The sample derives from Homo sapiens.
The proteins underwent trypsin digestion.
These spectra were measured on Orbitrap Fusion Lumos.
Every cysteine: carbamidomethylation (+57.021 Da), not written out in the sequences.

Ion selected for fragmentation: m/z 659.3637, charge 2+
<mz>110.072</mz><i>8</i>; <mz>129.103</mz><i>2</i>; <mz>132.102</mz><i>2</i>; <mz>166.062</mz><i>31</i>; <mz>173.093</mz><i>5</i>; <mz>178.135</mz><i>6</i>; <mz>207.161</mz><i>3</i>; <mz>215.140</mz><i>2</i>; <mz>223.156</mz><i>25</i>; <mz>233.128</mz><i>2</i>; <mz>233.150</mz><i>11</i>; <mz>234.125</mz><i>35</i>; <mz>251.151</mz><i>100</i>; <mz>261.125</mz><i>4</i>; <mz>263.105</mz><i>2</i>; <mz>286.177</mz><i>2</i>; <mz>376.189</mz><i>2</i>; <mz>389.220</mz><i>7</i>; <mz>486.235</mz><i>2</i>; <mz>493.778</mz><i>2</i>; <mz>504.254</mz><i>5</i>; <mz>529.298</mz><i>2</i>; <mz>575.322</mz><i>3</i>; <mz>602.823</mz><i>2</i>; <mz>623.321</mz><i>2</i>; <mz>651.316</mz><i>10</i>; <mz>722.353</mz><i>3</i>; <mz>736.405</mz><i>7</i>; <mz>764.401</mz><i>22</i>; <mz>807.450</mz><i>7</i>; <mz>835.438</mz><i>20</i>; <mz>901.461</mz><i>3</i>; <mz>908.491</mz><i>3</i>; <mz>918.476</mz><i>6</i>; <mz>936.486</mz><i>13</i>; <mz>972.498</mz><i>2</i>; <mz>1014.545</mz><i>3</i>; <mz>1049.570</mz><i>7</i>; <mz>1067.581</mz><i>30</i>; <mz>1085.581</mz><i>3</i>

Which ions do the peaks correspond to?
- y1 +L, 132.102
- y2 +T, 233.150
- y9, 1067.581
- y10^2 +H, 602.823
- b2 +LH, 251.151
- b7, 901.461
- b8 +I, 1014.545
- b9 +A, 1085.581
- y2-H2O, 215.140
- y3-H2O, 286.177
- y9-H2O, 1049.570
- a2, 223.156
- int AT, 173.093
- int PY-CO, 233.128
- int PY, 261.125
- int DF, 263.105
- int DFI, 376.189
- int PYK, 389.220
- int PYKDF, 651.316
- int PYKDFI, 764.401
- immonium H, 110.072

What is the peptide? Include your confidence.
LHPYKDFIATL
ID confidence: firm, 99%

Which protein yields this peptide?
Prostatic acid phosphatase (ACP3, P15309), residues 181 to 191.

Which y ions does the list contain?
y1, y2, y9 and y10.

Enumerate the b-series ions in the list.
b2, b7, b8 and b9.